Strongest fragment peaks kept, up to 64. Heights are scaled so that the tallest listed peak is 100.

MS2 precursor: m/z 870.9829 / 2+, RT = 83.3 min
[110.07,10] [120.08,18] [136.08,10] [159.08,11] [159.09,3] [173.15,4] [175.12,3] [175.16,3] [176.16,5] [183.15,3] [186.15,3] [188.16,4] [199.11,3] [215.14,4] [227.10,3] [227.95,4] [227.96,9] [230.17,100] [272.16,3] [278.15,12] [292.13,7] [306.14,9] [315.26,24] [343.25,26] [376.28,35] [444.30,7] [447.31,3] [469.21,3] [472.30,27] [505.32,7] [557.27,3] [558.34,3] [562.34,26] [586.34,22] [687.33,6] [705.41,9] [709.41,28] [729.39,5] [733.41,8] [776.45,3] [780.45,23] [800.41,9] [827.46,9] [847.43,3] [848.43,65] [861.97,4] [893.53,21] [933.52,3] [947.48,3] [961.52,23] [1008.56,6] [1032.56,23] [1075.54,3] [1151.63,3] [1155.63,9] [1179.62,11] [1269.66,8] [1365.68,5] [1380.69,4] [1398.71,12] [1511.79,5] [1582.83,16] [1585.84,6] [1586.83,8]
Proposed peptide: [TMT6plex]-IENFDLAFGEK[TMT6plex], firm
Modifications: a TMT 6/10/11-plex tag on the N-terminus and a TMT 6/10/11-plex tag on K11
Chemical formula: C75[13C]8H127N15[15N]2O23
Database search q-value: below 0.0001
Neutral mass: 1739.951 Da
Fragment assignments: 120.08 = imm F; 230.17 = cleaved tag; 315.26 = a(1)+; 343.25 = b(1)+; 376.28 = y(1)+; 444.30 = a(2)+; 472.30 = b(2)+; 505.32 = y(2)+; 558.34 = a(3)+; 562.34 = y(3)+; 586.34 = b(3)+; 705.41 = a(4)+; 709.41 = y(4)+; 733.41 = b(4)+; 780.45 = y(5)+; 848.43 = b(5)+; 861.97 = parent-H2O++; 893.53 = y(6)+; 933.52 = a(6)+; 961.52 = b(6)+; 1008.56 = y(7)+; 1032.56 = b(7)+; 1151.63 = a(8)+; 1155.63 = y(8)+; 1179.62 = b(8)+; 1269.66 = y(9)+; 1365.68 = b(10)+; 1380.69 = y(10)-H2O+; 1398.71 = y(10)+

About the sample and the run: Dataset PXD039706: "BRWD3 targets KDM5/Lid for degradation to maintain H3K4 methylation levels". Taxonomy: Drosophila melanogaster. The sample: material: embryos; time: 18-24 h after egg laying; extract: anti-HA immunoprecipitation; mixed conditions: BRWD3-HA IP and Oregon-R control IP, 3 replicates each. The protein sample was treated with trypsin for digestion. Note that the data were acquired on Orbitrap Fusion with HCD fragmentation.